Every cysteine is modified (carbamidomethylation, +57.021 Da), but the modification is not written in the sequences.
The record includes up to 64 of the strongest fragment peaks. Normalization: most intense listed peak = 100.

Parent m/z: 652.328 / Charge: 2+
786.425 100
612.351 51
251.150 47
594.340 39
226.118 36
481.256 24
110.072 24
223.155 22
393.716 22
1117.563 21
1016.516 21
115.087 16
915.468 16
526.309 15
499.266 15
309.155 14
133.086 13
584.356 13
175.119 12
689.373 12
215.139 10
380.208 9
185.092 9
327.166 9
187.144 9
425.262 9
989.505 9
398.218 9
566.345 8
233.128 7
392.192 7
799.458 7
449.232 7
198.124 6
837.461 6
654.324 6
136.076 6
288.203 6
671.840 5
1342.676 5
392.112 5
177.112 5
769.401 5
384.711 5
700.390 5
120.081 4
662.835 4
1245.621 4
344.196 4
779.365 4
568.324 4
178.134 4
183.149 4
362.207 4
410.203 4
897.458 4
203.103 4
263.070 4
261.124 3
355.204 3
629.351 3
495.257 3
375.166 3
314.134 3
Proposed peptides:
#1 DM(+15.99)EIVAGFLHR (0.90)
Mods: oxidation on M2; Theoretical neutral mass: 1302.6391 Da; Matched intensity: 9%; Bonds covered: 7 of 10; Protein match: Serine hydroxymethyltransferase (A0A0F7SJC7); Order not fixed by the main ion series: D1-M2, G7-F8, L9-H10
Annotated peaks: 175.119 y1 | 425.262 y3 | 629.351 y5 | 700.390 y6 | 799.458 y7 | 263.070 b2 | 392.112 b3 | 110.072 imm H | 120.081 imm F
Likely interfering peptide: HLFTIPQTTEPYTHLR (3+), giving 251.150 b2 | 288.203 y2 | 398.218 b3 | 499.266 b4 | 526.309 y4 | 612.351 b5 | 689.373 y5 | 786.425 y6 | 837.461 b7 | 915.468 y7 | 1016.516 y8 | 1117.563 y9 | 1245.621 y10 | 1342.676 y11

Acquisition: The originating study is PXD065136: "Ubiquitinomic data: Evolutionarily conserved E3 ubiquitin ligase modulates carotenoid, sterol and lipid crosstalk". Taxon: Phaffia rhodozyma. Recorded for this sample: strain: CBS 6938; genotype: wild type; material: cells; time: 12 h culture; extract: K-ε-GG ubiquitin remnant peptide enrichment. Enzyme: trypsin. Recorded with HCD fragmentation (instrument: Q Exactive HF-X).